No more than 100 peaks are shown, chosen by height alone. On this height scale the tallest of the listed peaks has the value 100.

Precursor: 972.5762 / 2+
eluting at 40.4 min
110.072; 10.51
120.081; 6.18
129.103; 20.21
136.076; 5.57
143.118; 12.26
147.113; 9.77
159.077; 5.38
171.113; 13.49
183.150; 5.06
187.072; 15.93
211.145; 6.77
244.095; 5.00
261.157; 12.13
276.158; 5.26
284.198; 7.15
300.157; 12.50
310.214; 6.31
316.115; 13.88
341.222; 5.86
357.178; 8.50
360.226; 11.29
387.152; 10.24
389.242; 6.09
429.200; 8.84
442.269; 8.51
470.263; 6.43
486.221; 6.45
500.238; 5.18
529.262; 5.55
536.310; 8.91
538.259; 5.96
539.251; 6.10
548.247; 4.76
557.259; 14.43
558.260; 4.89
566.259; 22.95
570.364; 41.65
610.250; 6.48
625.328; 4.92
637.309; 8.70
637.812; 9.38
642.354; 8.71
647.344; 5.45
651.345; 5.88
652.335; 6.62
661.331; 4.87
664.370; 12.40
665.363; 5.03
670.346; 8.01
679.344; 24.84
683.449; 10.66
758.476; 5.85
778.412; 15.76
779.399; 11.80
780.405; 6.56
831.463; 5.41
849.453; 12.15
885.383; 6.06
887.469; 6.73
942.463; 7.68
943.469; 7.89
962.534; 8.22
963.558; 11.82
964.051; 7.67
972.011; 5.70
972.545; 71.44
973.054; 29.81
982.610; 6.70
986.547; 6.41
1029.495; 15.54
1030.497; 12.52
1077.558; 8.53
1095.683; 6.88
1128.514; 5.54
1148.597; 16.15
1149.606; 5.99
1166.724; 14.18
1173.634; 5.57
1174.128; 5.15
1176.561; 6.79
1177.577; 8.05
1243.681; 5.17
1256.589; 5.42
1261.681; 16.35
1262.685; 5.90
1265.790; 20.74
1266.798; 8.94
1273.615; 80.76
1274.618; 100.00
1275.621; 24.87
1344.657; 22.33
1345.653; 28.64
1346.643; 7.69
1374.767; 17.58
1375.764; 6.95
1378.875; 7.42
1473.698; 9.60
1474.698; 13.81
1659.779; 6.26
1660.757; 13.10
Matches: {"EAVEHIVALDAILPIVNK": 0.90}
Molecular formula: C89H150N22O26 | Calculated monoisotopic mass: 1943.1092 Da | Error: +14.7 ppm | Intensity explained: 33% | Cleavages seen: 14 of 17 | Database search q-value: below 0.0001 | Order taken from the database: E1-V3, P14-I15
Assignments:
ion	m/z
y1	147.113
y2	261.157
y3	360.226
y5	570.364
y6	683.449
y10	1095.683
y11	1166.724
y12	1265.790
y13	1378.875
y14^2	758.476
b3	300.157
b4	429.200
b5	566.259
b6	679.344
b7	778.412
b8	849.453
b9	962.534
b10	1077.558
b11	1148.597
b12	1261.681
b13	1374.767
y1-H2O	129.103
b5-H2O	548.247
b6-H2O	661.331
b12-H2O	1243.681
a6	651.345
p-H2O^2	963.558
internal-PIV	310.214
Imm-H	110.072
b11 isotope	1149.606
b12 isotope	1262.685
y12 isotope	1266.798
b13 isotope	1375.764
Likely interfering peptide: GLIGEEAPFSYDQFLEK/2 at m/z 971.98, with b2 171.113, y2 276.158, b3 284.198, b4 341.222, y3 389.242, b5 470.263, y4 536.310, y5 664.370, b7 670.346, y6 779.399, y7 942.463, y8 1029.495, y9 1176.561, y10 1273.615, y11 1344.657, y12 1473.698

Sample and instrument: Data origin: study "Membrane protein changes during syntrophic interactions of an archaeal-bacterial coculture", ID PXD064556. Species listed for the study: Nitratidesulfovibrio vulgaris str. Hildenborough and Methanococcus maripaludis S2. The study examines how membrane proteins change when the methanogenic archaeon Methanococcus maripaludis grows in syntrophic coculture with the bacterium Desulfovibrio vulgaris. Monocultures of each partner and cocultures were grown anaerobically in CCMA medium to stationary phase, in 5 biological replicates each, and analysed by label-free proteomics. Sample details: material: whole cells; medium: CCMA medium, anaerobic, 37 °C; time: stationary phase. The protease here was trypsin. The spectra come from Orbitrap Exploris 480, and fragmentation was by HCD.